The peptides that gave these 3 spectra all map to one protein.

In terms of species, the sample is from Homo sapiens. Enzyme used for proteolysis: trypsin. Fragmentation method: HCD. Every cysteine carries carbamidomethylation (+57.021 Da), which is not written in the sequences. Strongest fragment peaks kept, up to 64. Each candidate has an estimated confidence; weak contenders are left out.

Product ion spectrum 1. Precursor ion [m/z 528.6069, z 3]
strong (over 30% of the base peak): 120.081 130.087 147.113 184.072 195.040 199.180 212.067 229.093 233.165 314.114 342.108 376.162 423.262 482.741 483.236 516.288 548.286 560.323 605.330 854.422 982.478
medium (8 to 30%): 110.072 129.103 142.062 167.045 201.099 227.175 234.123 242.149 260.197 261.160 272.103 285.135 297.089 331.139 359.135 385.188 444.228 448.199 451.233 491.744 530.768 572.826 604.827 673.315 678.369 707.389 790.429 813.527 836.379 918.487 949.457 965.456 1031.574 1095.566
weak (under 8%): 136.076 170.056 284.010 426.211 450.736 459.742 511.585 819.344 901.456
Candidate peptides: {"NNFLIQM(ox)FHYIK": 0.99}
Fragment annotation:
120.081	immonium F
548.286	y(8)^2+
229.093	b(2)
483.236	y(7)-17^2+
854.422	y(6)
982.478	y(7)
199.180	int(LI-28)
147.113	y(1)
212.067	b(2)-17
233.165	int(FL-28)
376.162	b(3)
423.262	y(3)
516.288	y(8)-64^2+
130.087	y(1)-17
560.323	y(4)
129.103	y(1)-18
261.160	int(FL)
790.429	y(6)-64
918.487	y(7)-64
707.389	y(5)
491.744	y(7)^2+
359.135	b(3)-17
965.456	y(7)-17
1095.566	y(8)
604.827	y(9)^2+
260.197	y(2)
242.149	int(IQ)
1031.574	y(8)-64
201.099	a(2)
678.369	y(10)^2+
572.826	y(9)-64^2+
110.072	immonium H
448.199	int(FHY)
227.175	int(LI)
285.135	int(FH)
459.742	y(7)-64^2+
136.076	immonium Y

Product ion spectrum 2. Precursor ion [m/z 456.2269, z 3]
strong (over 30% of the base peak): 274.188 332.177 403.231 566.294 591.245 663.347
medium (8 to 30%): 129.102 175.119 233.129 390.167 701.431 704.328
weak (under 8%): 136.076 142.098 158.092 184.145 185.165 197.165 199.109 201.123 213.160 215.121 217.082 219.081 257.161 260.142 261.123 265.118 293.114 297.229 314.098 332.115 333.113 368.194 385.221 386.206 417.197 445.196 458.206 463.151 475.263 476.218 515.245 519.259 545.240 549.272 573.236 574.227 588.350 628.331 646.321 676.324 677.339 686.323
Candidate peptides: {"KMSEDLPYEVR": 0.99}
Fragment annotation:
663.347	y(5)
566.294	y(4)
591.245	b(5)
332.177	y(5)^2+
274.188	y(2)
403.231	y(3)
704.328	b(6)
233.129	int(PY-28)
175.119	y(1)
390.167	int(PYE)
573.236	b(5)-18
476.218	b(4)
261.123	int(PY)
686.323	b(6)-18
158.092	y(1)-17
257.161	y(2)-17
445.196	int(SEDL)
136.076	immonium Y
293.114	int(YE)
260.142	b(2)
463.151	int(MSED)
385.221	y(3)-18
646.321	y(5)-17
549.272	y(4)-17
217.082	int(SE)
386.206	y(3)-17
219.081	int(MS)
265.118	int(YE-28)
458.206	b(4)-18

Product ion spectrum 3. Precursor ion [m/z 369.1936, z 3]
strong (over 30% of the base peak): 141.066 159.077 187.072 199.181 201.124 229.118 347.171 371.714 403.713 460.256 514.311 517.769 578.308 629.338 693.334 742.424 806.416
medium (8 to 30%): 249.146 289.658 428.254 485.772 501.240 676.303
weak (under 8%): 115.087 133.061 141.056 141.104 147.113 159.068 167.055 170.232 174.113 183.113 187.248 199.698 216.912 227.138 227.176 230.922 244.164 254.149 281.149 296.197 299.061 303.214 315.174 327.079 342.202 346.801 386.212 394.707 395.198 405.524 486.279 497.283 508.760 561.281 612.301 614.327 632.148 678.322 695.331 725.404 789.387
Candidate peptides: {"ADILDQM(ox)RK": 0.99}
Fragment annotation:
201.124	int(DI-28)
403.713	y(6)^2+
629.338	y(5)-64
693.334	y(5)
742.424	y(6)-64
517.769	y(8)^2+
460.256	y(7)^2+
806.416	y(6)
371.714	y(6)-64^2+
514.311	y(4)-64
199.181	int(IL-28)
229.118	int(DI)
159.077	a(2)
347.171	y(5)^2+
187.072	b(2)
578.308	y(4)
485.772	y(8)-64^2+
428.254	y(7)-64^2+
289.658	y(4)^2+
676.303	y(5)-17
227.176	int(IL)
315.174	y(5)-64^2+
508.760	y(8)-18^2+
342.202	int(DIL)
303.214	y(2)
789.387	y(6)-17
561.281	y(4)-17
394.707	y(6)-18^2+
147.113	y(1)
395.198	y(6)-17^2+

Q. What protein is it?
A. Aspartoacylase (ASPA, P45381).

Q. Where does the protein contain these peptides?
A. KMSEDLPYEVR (81-91), NNFLIQMFHYIK (133-144), ADILDQMRK (189-197).

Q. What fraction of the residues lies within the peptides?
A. 32/313 residues (10%).